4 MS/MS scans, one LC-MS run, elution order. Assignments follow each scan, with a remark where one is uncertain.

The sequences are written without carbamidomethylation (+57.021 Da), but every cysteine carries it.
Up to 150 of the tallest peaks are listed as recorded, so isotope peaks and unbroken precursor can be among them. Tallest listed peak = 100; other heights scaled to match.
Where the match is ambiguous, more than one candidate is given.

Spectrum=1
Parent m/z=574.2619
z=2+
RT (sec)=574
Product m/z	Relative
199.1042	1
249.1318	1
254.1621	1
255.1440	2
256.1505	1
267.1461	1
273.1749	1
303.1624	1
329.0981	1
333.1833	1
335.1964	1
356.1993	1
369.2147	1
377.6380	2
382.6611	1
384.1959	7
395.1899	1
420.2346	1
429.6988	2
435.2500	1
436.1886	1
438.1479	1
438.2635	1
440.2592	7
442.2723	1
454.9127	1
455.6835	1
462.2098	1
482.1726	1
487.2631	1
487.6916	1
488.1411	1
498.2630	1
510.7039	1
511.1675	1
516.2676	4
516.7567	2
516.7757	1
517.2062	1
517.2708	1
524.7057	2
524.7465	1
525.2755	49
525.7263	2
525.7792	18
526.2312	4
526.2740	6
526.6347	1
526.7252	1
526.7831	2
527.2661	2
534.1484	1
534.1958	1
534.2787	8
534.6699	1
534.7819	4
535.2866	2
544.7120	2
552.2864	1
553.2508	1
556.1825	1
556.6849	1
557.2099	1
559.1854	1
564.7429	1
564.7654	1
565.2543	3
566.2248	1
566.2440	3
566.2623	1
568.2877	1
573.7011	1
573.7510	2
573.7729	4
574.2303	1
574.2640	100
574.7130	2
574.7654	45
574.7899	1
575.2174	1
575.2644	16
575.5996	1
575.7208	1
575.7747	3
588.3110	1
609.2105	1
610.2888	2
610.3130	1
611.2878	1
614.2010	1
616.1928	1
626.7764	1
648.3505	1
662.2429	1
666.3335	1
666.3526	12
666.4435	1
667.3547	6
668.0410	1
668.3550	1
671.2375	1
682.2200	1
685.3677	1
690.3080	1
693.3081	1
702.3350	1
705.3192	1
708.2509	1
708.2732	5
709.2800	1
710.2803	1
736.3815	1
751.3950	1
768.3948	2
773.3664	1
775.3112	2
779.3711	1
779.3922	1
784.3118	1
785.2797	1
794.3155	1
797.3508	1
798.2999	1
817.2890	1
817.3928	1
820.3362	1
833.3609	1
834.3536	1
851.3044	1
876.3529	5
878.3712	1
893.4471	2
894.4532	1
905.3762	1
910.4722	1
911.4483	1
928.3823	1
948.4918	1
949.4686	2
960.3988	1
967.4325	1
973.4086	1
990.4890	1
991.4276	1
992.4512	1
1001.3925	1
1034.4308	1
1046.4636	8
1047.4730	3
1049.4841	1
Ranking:
#1 RSAS[Phospho]PEPAPR (prob. 95%)
#2 RS[Phospho]ASPEPAPR (prob. 5%)
Elemental formula: C44H75N16O18P
Calculated mass: 1146.5183 Da
Precursor neutral mass: 1146.509 Da
What each peak is (first sequence):
y4 440.2592
y6 666.3526
y9 991.4276
b4 482.1726
b6 708.2732
b8 876.3529
b9 973.4086
y2-H2O 254.1621
y2-NH3 255.1440
y9-H3PO4 893.4471
b4-H3PO4 384.1959
b6-H3PO4 610.2888
prec-H3PO4++ 525.2755
prec-H2O++ 565.2543
prec++ 574.2640
int PEPA 395.1899
prec-H3PO4++ 13C 525.7792
prec++ 13C 574.7654
prec++ 13C2 575.2644
b6-H3PO4 13C 611.2878
y6 13C 667.3547
y6 13C2 668.3550
b6 13C 709.2800
y9-H3PO4 13C 894.4532

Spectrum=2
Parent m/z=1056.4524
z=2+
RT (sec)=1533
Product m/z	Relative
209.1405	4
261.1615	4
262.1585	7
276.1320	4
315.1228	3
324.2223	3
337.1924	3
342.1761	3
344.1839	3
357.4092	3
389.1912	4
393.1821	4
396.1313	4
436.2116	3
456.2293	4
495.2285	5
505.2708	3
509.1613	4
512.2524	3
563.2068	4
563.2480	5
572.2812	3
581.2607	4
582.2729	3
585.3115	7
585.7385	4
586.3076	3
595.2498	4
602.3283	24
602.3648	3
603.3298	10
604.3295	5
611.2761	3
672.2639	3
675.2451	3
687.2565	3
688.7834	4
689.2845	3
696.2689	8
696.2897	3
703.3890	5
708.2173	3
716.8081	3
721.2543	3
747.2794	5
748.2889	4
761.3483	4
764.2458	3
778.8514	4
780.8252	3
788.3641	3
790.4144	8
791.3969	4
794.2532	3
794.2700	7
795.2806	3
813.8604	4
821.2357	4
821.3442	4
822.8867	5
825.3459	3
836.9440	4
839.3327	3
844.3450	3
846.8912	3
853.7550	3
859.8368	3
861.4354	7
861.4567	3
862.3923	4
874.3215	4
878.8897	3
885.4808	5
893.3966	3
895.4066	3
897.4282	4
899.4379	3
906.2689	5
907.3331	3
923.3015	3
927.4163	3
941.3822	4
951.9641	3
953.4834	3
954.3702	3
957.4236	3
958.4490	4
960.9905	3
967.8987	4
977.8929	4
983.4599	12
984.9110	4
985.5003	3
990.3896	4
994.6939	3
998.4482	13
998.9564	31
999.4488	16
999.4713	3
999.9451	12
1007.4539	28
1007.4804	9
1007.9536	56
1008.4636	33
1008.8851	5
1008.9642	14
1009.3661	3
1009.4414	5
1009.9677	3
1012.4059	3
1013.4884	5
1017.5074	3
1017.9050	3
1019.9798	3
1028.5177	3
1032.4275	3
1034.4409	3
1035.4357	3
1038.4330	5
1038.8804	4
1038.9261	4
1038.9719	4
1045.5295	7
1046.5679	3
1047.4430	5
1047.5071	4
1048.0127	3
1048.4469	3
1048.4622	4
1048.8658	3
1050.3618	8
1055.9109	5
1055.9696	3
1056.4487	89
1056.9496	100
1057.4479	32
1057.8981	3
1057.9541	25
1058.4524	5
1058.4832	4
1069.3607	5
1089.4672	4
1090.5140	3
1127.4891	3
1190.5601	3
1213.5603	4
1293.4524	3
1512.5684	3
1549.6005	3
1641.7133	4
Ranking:
#1 HVSTSS[Phospho]DEGSPSASTPMINK (prob. 55%)
#2 HVS[Phospho]TSSDEGSPSASTPMINK (prob. 15%)
#3 HVSTS[Phospho]SDEGSPSASTPMINK (prob. 15%)
#4 HVST[Phospho]SSDEGSPSASTPMINK (prob. 10%)
Precursor neutral mass: 2110.890 Da
What each peak is (first sequence):
y4 505.2708
y5 602.3283
y6 703.3890
y7 790.4144
y8 861.4354
y10 1045.5295
y16++ 844.3450
b5 512.2524
b7 794.2700
b8 923.3015
y5-NH3 585.3115
y10-NH3 1028.5177
b6-H3PO4 581.2607
b7-H3PO4 696.2897
b8-H3PO4 825.3459
b14-H2O++ 696.2689
a2 209.1405
prec-H3PO4++ 1007.4539
prec-H2O++ 1047.4430
prec++ 1056.4487
int PMIN 456.2293
y5 13C 603.3298
y5 13C2 604.3295
b7 13C 795.2806
prec-H3PO4++ 13C 1007.9536
prec-H3PO4++ 13C2 1008.4636
prec-H3PO4++ 13C3 1008.9642
prec++ 13C 1056.9496
prec++ 13C2 1057.4479
prec++ 13C3 1057.9541

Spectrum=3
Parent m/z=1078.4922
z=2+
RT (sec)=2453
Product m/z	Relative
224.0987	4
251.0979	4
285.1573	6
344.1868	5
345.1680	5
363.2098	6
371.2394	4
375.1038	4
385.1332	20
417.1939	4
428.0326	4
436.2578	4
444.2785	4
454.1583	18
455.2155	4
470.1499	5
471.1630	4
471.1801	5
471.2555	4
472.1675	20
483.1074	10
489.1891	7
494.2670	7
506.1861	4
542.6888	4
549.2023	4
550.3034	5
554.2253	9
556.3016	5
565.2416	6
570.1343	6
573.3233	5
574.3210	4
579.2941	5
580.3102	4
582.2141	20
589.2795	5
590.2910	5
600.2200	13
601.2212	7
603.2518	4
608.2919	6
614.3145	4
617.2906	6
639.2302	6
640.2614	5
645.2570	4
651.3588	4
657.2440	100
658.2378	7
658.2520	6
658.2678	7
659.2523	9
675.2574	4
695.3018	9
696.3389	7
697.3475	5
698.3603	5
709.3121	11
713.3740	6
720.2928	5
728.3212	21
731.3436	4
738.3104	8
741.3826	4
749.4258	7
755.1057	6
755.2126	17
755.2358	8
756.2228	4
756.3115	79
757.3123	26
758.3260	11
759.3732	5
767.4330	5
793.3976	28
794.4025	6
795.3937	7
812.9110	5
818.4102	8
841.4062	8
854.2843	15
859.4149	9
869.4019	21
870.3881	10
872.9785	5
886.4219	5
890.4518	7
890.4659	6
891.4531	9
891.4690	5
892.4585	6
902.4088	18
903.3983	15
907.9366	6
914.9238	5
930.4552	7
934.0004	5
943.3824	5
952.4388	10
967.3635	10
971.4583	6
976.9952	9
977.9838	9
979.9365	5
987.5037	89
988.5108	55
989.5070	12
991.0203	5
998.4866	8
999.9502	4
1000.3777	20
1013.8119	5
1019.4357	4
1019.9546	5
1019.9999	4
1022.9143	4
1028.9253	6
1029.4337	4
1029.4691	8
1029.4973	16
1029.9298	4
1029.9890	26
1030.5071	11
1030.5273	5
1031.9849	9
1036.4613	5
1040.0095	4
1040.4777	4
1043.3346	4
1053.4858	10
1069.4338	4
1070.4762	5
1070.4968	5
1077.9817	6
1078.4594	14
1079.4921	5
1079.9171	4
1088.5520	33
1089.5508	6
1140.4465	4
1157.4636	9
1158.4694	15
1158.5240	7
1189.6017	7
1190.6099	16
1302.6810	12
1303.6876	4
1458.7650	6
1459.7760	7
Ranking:
#1 [Acetyl]-S[Phospho]SDASQGVITTPPPPSMPHK (prob. 70%)
#2 [Acetyl]-SS[Phospho]DASQGVITTPPPPSMPHK (prob. 30%)
Precursor neutral mass: 2154.970 Da
What each peak is (first sequence):
y6 696.3389
y7 793.3976
y8 890.4518
y9 987.5037
y10 1088.5520
y11 1189.6017
y12 1302.6810
y14 1458.7650
y18++ 930.4552
b4 483.1074
b5 570.1343
b7 755.2358
b8 854.2843
b9 967.3635
y3-H2O 363.2098
b4-H3PO4 385.1332
b5-H3PO4 472.1675
b6-H3PO4 600.2200
b7-H3PO4 657.2440
b8-H3PO4 756.3115
b9-H3PO4 869.4019
prec-H3PO4++ 1029.4973
b6-H3PO4 13C 601.2212
b7-H3PO4 13C 658.2520
y6 13C 697.3475
b8-H3PO4 13C 757.3123
y7 13C 794.4025
y9 13C 988.5108
y9 13C2 989.5070
y10 13C 1089.5508
y12 13C 1303.6876
y14 13C 1459.7760

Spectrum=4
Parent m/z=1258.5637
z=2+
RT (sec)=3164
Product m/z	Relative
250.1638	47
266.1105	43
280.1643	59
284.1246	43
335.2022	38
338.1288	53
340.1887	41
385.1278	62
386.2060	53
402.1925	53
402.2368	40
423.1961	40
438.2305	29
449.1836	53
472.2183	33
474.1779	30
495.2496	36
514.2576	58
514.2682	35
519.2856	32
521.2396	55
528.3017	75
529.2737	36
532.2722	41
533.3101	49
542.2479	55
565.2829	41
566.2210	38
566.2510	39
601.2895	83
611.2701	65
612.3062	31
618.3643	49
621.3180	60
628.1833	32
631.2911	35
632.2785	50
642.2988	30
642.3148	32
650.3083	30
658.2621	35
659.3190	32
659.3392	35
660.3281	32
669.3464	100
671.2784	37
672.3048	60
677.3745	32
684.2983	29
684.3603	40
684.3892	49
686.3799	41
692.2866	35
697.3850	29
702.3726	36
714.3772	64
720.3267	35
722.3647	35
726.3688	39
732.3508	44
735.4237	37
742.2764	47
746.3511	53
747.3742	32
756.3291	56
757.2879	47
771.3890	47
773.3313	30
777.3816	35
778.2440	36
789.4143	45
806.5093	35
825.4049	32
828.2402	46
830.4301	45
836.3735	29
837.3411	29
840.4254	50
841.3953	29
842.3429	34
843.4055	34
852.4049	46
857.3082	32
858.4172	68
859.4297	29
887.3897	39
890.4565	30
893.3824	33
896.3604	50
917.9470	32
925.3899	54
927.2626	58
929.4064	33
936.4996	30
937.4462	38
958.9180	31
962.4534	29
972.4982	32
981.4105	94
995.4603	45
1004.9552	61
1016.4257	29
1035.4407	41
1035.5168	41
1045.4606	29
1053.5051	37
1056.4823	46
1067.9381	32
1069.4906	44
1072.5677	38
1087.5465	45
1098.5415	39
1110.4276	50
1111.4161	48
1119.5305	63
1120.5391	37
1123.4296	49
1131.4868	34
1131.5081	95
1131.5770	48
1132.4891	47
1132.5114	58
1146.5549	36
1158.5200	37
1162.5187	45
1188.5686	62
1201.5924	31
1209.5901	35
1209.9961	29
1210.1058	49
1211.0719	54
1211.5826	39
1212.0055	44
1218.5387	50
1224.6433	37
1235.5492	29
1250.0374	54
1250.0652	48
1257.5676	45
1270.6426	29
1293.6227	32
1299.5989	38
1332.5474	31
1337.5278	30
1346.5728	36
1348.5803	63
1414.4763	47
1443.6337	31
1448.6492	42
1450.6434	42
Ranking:
#1 LSPAYSLGS[Phospho]LTGASPCQSPCVQR (prob. 35%)
#2 LSPAYS[Phospho]LGSLTGASPCQSPCVQR (prob. 30%)
#3 LS[Phospho]PAYSLGSLTGASPCQSPCVQR (prob. 15%)
#4 LSPAYSLGSLT[Phospho]GASPCQSPCVQR (prob. 10%)
Precursor neutral mass: 2515.113 Da
What each peak is (first sequence):
y5 659.3392
y6 746.3511
y9 1131.5081
y10 1218.5387
y12 1346.5728
y21++ 1158.5200
b5 532.2722
b8 789.4143
b10 1069.4906
y5-NH3 642.2988
y8-H2O 1016.4257
b3-H2O 280.1643
b5-H2O 514.2682
b6-H2O 601.2895
b7-H2O 714.3772
b8-H2O 771.3890
b11-H3PO4 1072.5677
prec-H3PO4++ 1209.5901
prec-NH3++ 1250.0652
y9 13C 1132.5114

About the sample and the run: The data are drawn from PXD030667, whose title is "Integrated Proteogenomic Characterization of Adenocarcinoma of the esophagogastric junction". The sample is from Homo sapiens. The digesting enzyme was trypsin. Instrument | autoflex.